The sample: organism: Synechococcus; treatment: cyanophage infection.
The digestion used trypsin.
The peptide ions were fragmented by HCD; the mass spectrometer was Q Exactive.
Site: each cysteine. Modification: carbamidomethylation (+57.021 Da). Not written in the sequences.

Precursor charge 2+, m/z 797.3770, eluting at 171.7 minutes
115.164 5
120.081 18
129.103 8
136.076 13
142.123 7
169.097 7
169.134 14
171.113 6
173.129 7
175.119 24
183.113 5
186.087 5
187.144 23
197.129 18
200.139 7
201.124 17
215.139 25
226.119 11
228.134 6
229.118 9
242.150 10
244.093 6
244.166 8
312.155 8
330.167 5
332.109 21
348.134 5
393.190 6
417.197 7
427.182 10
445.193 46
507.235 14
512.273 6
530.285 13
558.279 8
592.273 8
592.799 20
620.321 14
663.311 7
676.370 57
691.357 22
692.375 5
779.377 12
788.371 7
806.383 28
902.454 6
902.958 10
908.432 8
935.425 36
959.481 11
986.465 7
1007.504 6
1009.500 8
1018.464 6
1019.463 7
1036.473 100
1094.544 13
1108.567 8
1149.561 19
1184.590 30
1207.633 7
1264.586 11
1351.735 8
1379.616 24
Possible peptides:
* LTDDITEDALNSMR, probability 99%
Calculated mass: 1592.7352 Da | Mass error: +2.7 ppm | Matched intensity: 59% | Cleavages seen: 11 of 13 | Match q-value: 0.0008 | Measured neutral mass: 1592.739 Da | Termini: one end was not made by the enzyme
Interpreted peaks:
* 175.119 = y1
* 393.190 = y3
* 507.235 = y4
* 620.321 = y5
* 691.357 = y6
* 806.383 = y7
* 935.425 = y8
* 1036.473 = y9
* 1149.561 = y10
* 1264.586 = y11
* 1379.616 = y12
* 215.139 = b2
* 330.167 = b3
* 445.193 = b4
* 558.279 = b5
* 788.371 = b7
* 1018.464 = y9-H2O
* 197.129 = b2-H2O
* 312.155 = b3-H2O
* 427.182 = b4-H2O
* 187.144 = a2
* 417.197 = a4
* 530.285 = a5
* 200.139 = internal LN-CO
* 201.124 = internal DI-CO
* 228.134 = internal LN
* 229.118 = internal DI
* 332.109 = internal TDD
* 1019.463 = y9-H2O iso1